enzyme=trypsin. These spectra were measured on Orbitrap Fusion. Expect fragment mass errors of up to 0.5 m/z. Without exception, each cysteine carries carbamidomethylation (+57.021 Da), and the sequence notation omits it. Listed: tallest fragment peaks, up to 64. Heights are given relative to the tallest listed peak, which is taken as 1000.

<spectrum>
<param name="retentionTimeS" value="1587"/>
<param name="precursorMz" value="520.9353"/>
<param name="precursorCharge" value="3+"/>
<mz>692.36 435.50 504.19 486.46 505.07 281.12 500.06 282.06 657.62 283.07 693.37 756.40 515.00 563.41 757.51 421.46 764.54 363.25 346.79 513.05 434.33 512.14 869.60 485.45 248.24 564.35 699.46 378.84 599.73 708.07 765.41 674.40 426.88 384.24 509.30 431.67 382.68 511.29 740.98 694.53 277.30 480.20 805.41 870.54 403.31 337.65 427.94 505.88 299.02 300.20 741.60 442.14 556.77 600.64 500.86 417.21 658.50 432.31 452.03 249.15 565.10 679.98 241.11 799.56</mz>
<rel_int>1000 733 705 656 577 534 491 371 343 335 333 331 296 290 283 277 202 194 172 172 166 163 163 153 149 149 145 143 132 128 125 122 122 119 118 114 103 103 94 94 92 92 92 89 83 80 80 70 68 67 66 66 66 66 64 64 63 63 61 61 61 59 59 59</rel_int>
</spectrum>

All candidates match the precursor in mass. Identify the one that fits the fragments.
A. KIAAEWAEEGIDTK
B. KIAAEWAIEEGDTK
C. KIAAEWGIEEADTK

C: KIAAEWGIEEADTK. Counting the matched b and y ions gives 10 for A, 10 for B and 22 for C.

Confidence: 0.99
Assignments: y2 248.24 | y6^2+ 346.79 | y3 363.25 | b7^2+ 378.84 | b4 384.24 | y7^2+ 403.31 | y4-17 417.21 | y8^2+ 431.67 | y4 434.33 | b8^2+ 435.50 | b9^2+ 500.06 | p-18^3+ 515.00 | y5 563.41 | b11^2+ 599.73 | b12^2+ 657.62 | y6-18 674.40 | y6 692.36 | y6 isotope 693.37 | b6 699.46 | b13^2+ or y13-18^2+ 708.07 | b7 756.40 | y7 805.41 | b8 869.60 | b8 isotope 870.54